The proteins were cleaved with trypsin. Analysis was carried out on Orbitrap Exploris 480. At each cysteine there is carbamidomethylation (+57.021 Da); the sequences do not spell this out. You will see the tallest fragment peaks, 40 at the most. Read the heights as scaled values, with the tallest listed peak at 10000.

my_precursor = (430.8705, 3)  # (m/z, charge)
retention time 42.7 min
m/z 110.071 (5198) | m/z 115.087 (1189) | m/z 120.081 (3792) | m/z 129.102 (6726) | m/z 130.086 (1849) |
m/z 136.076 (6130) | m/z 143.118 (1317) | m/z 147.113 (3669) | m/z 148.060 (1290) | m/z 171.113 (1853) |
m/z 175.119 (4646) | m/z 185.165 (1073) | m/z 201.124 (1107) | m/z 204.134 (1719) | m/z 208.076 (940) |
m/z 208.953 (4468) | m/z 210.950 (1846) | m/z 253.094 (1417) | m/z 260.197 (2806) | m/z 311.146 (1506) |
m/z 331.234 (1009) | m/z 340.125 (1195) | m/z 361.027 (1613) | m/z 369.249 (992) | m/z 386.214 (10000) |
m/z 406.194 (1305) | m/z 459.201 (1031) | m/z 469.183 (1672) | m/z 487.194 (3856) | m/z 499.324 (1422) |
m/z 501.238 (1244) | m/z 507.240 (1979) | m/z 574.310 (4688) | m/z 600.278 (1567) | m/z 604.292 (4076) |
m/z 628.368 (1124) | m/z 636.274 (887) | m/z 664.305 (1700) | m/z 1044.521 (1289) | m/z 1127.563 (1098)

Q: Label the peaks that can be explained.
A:
y1	147.113
y2	204.134
y4	406.194
y5	507.240
y6	604.292
b2	253.094
b3	340.125
b4	487.194
b5	600.278
y1-H2O	129.102
y1-NH3	130.086
b4-H2O	469.183
a4	459.201
imm(H)	110.071
imm(F)	120.081

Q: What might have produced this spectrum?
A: HDSFISPTSDGK [0.99]